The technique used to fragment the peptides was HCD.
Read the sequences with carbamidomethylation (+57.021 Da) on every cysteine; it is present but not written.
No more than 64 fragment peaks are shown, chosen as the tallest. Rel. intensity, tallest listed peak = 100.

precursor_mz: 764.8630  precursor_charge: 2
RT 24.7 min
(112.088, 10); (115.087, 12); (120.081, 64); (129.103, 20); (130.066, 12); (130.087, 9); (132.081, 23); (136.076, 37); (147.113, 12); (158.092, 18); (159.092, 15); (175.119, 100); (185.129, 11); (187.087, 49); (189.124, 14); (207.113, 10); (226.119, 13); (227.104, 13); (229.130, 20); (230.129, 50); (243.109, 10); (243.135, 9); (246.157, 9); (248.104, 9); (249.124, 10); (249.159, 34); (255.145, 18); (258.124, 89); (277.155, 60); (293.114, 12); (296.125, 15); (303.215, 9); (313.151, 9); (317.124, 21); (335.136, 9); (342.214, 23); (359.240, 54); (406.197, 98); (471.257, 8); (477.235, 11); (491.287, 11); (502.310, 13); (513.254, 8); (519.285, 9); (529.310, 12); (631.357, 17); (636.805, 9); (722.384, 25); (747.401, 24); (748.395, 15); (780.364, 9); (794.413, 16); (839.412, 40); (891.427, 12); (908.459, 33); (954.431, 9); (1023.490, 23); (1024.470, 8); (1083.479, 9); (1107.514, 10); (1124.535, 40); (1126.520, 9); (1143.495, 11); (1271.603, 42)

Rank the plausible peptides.
AWFTDNYEQARK
Conf.: secure

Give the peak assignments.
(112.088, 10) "imm(R-NH3)"; (115.087, 12) "n/a"; (120.081, 64) "imm(F)"; (129.103, 20) "y1-H2O"; (130.066, 12) "n/a"; (130.087, 9) "y1-NH3"; (132.081, 23) "n/a"; (136.076, 37) "imm(Y)"; (147.113, 12) "y1"; (158.092, 18) "n/a"; (159.092, 15) "imm(W)"; (175.119, 100) "n/a"; (185.129, 11) "n/a"; (187.087, 49) "n/a"; (189.124, 14) "n/a"; (207.113, 10) "n/a"; (226.119, 13) "n/a"; (227.104, 13) "n/a"; (229.130, 20) "n/a"; (230.129, 50) "a2"; (243.109, 10) "n/a"; (243.135, 9) "n/a"; (246.157, 9) "n/a"; (248.104, 9) "n/a"; (249.124, 10) "n/a"; (249.159, 34) "n/a"; (255.145, 18) "n/a"; (258.124, 89) "b2"; (277.155, 60) "n/a"; (293.114, 12) "n/a"; (296.125, 15) "n/a"; (303.215, 9) "y2"; (313.151, 9) "n/a"; (317.124, 21) "n/a"; (335.136, 9) "n/a"; (342.214, 23) "n/a"; (359.240, 54) "n/a"; (406.197, 98) "n/a"; (471.257, 8) "n/a"; (477.235, 11) "n/a"; (491.287, 11) "n/a"; (502.310, 13) "y4"; (513.254, 8) "n/a"; (519.285, 9) "n/a"; (529.310, 12) "n/a"; (631.357, 17) "y5"; (636.805, 9) "n/a"; (722.384, 25) "n/a"; (747.401, 24) "n/a"; (748.395, 15) "n/a"; (780.364, 9) "n/a"; (794.413, 16) "y6"; (839.412, 40) "n/a"; (891.427, 12) "y7-NH3"; (908.459, 33) "y7"; (954.431, 9) "n/a"; (1023.490, 23) "y8"; (1024.470, 8) "n/a"; (1083.479, 9) "n/a"; (1107.514, 10) "y9-NH3"; (1124.535, 40) "y9"; (1126.520, 9) "n/a"; (1143.495, 11) "n/a"; (1271.603, 42) "y10"

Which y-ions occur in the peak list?
y1, y2, y4, y5, y6, y7, y8, y9 and y10.

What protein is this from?
GDP-L-fucose synthase (GFUS, Q13630), residues 310 to 321.

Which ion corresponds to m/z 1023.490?
The signal at m/z 1023.490 corresponds to y8, namely the last 8 residues (DNYEQARK), charge 1+.